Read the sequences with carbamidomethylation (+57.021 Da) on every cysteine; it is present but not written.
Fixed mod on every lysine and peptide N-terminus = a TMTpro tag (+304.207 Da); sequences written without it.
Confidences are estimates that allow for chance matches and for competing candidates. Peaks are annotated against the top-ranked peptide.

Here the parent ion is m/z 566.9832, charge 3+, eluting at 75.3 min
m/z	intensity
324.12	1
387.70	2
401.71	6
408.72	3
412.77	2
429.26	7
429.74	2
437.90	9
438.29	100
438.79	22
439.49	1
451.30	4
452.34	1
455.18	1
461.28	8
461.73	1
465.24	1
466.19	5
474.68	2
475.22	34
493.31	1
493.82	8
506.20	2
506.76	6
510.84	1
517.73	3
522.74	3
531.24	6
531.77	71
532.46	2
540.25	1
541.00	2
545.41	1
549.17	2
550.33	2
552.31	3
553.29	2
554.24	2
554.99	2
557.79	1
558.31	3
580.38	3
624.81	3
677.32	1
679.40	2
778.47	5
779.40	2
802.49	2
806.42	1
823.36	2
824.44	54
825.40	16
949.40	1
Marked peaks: y1 at 451.30, y2 at 552.31, y4 at 778.47, y5(2+) at 438.29, b4 at 824.44, b5(2+) at 461.28, b8(2+) at 624.81, y1 M+1 at 452.34, y4 M+1 at 779.40, b4 M+1 at 825.40
Suggested sequence: WEGFPPETK
Certainty: 0.99
Lower-ranked matches: none
PTMs: only the fixed ones; Theoretical neutral mass: 1697.9274 Da; Intensity explained: 45%; Backbone bonds with an ion: 4 of 8; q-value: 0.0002; From protein: Phospholipid-binding protein (KY5_1697, A0A291Q5F3); Residues: 50-58; Taxon: Streptomyces formicae; Precursor neutral mass: 1697.928 Da

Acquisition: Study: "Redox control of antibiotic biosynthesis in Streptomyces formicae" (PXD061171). Taxon: Streptomyces formicae. Recorded for this sample: material: whole-cell biomass; medium: SFM agar; time: 5 days growth. The proteins had been digested by trypsin. These are CID spectra acquired on Orbitrap Eclipse. The fragment scans are low resolution (about ±0.5 m/z).